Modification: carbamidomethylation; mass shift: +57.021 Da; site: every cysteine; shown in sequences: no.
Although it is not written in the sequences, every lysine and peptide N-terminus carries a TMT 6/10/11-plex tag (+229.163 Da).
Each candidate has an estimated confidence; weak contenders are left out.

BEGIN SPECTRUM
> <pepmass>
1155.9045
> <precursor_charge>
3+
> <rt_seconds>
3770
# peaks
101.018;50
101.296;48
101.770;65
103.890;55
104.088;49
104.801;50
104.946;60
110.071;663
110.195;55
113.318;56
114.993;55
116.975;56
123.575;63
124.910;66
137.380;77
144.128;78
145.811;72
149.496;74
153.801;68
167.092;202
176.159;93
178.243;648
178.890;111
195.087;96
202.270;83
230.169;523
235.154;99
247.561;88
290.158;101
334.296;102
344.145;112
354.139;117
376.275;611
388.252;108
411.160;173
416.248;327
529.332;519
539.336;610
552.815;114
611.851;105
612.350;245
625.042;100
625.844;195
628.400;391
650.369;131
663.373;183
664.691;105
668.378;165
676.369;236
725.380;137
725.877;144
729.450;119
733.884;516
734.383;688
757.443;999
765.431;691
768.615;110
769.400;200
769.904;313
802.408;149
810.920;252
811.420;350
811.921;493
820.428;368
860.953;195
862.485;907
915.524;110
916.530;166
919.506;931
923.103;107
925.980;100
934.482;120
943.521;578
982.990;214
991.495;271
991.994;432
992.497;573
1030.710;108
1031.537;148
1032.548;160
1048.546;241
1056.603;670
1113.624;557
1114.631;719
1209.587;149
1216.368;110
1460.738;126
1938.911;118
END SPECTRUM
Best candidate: WLVEWLGHTN[Deamidated]ATVEDIYCEGPPEYK
Confidence: secure
Calculated mass: 3464.7004 Da
Precursor mass error: -2.5 ppm
Backbone bonds with an ion: 19 of 24
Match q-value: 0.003
Observed mass: 3464.692 Da
Fragment matches:
110.071 → imm. H
167.092 → internal GH-CO
195.087 → internal GH
230.169 → intact tag
344.145 → internal VED
354.139 → internal HTN[Deamidated]
376.275 → y1
388.252 → a1
411.160 → internal GHTN[Deamidated]
416.248 → b1
529.332 → b2
539.336 → y2
625.844 → b8^2
628.400 → b3
650.369 → y3-H2O
668.378 → y3
676.369 → b9^2
729.450 → a4
733.884 → b10^2
734.383 → b10^2 isotope
757.443 → b4
765.431 → y4
769.400 → b11^2
769.904 → b11^2 isotope
810.920 → b12-H2O^2
811.420 → b12-H2O^2 isotope
811.921 → b12-H2O^2 2nd isotope
860.953 → b13-NH3^2
862.485 → y5
915.524 → a5
919.506 → y6
943.521 → b5
991.495 → b15^2
991.994 → b15^2 isotope
992.497 → b15^2 2nd isotope
1048.546 → y7
1056.603 → b6
1113.624 → b7
1114.631 → b7 isotope
1209.587 → b18^2

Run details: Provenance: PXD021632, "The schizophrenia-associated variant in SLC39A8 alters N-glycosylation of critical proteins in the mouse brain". Experimental condition: organism: Mus musculus; material: cerebral cortex; time: adult; extract: N-glycopeptides (HILIC and multi-lectin enrichment, PNGase F deglycosylated); fraction: 11. Protease: trypsin. Fragmentation by HCD; spectra measured on Orbitrap Fusion Lumos.